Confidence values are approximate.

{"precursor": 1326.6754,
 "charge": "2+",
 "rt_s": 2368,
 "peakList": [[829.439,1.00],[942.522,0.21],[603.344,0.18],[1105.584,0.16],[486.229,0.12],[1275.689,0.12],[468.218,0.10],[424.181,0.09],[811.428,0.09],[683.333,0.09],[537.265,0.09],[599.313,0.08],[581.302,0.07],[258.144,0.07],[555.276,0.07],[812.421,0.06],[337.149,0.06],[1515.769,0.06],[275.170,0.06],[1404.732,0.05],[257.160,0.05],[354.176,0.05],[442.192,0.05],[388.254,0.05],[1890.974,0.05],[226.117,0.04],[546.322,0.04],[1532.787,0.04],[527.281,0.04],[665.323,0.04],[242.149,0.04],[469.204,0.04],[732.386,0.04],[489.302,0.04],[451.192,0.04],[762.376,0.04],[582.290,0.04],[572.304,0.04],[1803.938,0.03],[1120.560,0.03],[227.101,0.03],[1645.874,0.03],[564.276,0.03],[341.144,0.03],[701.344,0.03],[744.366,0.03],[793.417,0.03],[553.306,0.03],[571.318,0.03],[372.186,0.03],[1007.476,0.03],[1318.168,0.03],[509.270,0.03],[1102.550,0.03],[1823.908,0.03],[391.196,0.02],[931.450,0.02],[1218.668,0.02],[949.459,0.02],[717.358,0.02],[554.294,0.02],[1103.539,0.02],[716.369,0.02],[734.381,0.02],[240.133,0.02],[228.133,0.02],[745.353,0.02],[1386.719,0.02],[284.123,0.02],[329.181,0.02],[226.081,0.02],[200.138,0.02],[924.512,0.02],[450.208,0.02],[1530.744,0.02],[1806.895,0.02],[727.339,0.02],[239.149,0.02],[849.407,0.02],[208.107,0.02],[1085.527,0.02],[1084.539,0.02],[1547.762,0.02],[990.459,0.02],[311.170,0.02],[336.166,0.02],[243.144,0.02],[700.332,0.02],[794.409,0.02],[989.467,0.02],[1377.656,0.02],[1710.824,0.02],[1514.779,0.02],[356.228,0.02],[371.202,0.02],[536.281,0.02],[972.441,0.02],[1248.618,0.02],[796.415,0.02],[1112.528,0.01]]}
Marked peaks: y2 +QK (275.170) | y3 +I (388.254) | y4 +T (489.302) | y5 +G (546.322) | y6 +G (603.344) | y7 +E (732.386) | y8 +P (829.439) | y9 +L (942.522) | y10 +Y (1105.584) | y11 +I (1218.668) | y12 +G (1275.689) | y13 +E (1404.732) | y14 +Q (1532.787) | y15 +I (1645.874) | y17 +GT (1803.938) | y18 +S (1890.974) | b3 +ENK (372.186) | b4 +N (486.229) | b5 +I (599.313) | b6 +Y (762.376) | b7 +S (849.407) | b9 +GT (1007.476) | b10 +I (1120.560) | b11 +Q (1248.618) | b12 +E (1377.656) | b14 +GI (1547.762) | b15 +Y (1710.824) | b16 +L (1823.908) | y2-H2O (257.160) | y2-NH3 (258.144) | y8-H2O (811.428) | y9-H2O (924.512) | y13-H2O (1386.719) | y14-H2O (1514.779) | y14-NH3 (1515.769) | b2-H2O (226.081) | b3-H2O (354.176) | b4-H2O (468.218) | b4-NH3 (469.204) | b5-H2O (581.302) | b5-NH3 (582.290) | b6-H2O (744.366) | b6-NH3 (745.353) | b9-H2O (989.467) | b10-H2O (1102.550) | b10-NH3 (1103.539) | b14-NH3 (1530.744) | b16-NH3 (1806.895) | a5 (571.318) | a6 (734.381) | parent-NH3^2+ (1318.168) | int. NI-CO (200.138) | int. PE (227.101) | int. NI (228.133) | int. IQ (242.149) | int. NK (243.144) | int. PEG (284.123) | int. GGTI (329.181) | int. PEGG (341.144) | int. KNI (356.228) | int. NIY (391.196) | int. PEGGT (442.192) | int. PEGGTI (555.276)
First choice: ENKNIYSGTIQEGIYLPEGGTIQK
Confidence: secure
Modified residues: none | Molecular formula: C117H186N30O40 | Matched intensity: 77% | Protein: Copper-containing nitrite reductase (Fjoh_2418, A5FH74) | Residues: 334-357 | Taxon: Flavobacterium johnsoniae | Order not fixed by the main ion series: E1-K3, G8-T9, Q23-K24

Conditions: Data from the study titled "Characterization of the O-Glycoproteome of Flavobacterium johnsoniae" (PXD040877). Organism of origin: Flavobacterium johnsoniae UW101. The sample: strain: UW101; extract: SDS-PAGE gel bands, trypsin digest. Protease: trypsin. The experiment used Orbitrap Fusion Lumos as its mass spectrometer.